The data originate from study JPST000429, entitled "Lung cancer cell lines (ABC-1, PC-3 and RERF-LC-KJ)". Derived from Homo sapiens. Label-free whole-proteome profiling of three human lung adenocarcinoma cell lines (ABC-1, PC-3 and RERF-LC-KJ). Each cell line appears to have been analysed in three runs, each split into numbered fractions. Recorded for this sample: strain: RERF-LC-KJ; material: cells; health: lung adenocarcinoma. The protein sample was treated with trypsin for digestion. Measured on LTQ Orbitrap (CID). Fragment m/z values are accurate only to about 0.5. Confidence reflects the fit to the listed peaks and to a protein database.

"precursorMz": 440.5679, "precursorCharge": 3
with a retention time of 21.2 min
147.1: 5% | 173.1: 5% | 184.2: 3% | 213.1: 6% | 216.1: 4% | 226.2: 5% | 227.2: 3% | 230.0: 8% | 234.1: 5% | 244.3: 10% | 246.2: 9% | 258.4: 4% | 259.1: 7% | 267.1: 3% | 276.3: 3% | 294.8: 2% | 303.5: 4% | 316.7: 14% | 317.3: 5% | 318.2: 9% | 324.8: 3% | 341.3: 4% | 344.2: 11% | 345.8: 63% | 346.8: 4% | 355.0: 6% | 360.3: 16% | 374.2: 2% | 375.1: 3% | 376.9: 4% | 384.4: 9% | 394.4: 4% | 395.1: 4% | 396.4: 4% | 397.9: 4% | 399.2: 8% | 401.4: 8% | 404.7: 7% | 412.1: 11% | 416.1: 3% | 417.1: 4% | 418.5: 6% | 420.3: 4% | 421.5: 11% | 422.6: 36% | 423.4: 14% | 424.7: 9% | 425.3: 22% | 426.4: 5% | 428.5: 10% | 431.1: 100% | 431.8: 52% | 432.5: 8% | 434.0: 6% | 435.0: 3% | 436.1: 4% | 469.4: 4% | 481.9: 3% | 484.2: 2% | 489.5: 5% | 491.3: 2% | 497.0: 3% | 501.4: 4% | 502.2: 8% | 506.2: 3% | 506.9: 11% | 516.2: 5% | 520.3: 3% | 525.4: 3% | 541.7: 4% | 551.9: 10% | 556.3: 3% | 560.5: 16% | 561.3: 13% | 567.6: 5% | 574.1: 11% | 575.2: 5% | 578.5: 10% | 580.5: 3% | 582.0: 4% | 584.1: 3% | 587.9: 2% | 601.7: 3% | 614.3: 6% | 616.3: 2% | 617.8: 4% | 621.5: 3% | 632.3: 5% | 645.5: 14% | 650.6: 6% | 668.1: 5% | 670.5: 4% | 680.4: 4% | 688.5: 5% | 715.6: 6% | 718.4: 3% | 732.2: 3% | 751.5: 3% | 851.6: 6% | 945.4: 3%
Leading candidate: GLFLEGARWDR
Chance of being right: 0.90
Modified residues: none
Elemental formula: C60H90N18O16
Matched intensity: 24%
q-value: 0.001
Source protein: Dynein axonemal heavy chain 3 (DNAH3, Q8TD57)
Location: 4019-4029
Neutral mass: 1318.682 Da
Order not shown by the fragments: G1-F3, G6-A7, W9-R11
Peaks accounted for: y4 2+ (316.7); b3 (318.2); b8 2+ (422.6); b4 (431.1); y8 2+ (502.2); b9-H2O 2+ (506.9); b5 (560.5); y4 (632.3)